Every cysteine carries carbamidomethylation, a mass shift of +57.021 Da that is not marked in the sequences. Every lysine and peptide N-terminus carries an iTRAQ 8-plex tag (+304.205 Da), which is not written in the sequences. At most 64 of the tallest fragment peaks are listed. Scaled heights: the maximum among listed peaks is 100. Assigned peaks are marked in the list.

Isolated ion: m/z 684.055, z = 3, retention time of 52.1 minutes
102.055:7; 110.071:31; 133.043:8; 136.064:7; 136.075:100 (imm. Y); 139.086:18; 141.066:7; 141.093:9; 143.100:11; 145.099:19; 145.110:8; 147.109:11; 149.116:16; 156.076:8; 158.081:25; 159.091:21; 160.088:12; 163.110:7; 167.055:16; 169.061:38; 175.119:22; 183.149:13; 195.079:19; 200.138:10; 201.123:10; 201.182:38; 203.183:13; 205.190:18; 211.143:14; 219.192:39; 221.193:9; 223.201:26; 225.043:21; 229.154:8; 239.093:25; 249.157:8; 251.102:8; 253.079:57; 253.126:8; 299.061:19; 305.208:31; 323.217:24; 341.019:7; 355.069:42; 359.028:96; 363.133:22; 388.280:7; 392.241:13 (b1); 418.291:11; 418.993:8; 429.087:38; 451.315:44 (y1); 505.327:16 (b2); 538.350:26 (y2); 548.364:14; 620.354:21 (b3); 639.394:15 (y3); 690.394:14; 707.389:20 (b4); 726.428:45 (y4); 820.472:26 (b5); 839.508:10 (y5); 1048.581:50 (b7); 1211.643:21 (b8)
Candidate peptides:
1) SIN(deam)SILDYISTSK (high)
Mods: deamidation on N3 | Elemental formula: C77[13C]14H152N20[15N]2O30 | Calculated monoisotopic mass: 2049.1455 Da | Matched intensity: 29% | Cleavages seen: 11 of 12 | Protein's organism: Penaeus vannamei | Precursor neutral mass: 2049.143 Da

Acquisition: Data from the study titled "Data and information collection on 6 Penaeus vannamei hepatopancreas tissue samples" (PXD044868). The origin of the sample is Penaeus vannamei. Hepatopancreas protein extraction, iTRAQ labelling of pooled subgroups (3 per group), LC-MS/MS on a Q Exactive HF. Conditions of this sample: material: hepatopancreas; treatment: white spot syndrome virus infection; time: 12 h post infection. Proteolysis was carried out with trypsin. Spectrometer: Q Exactive HF.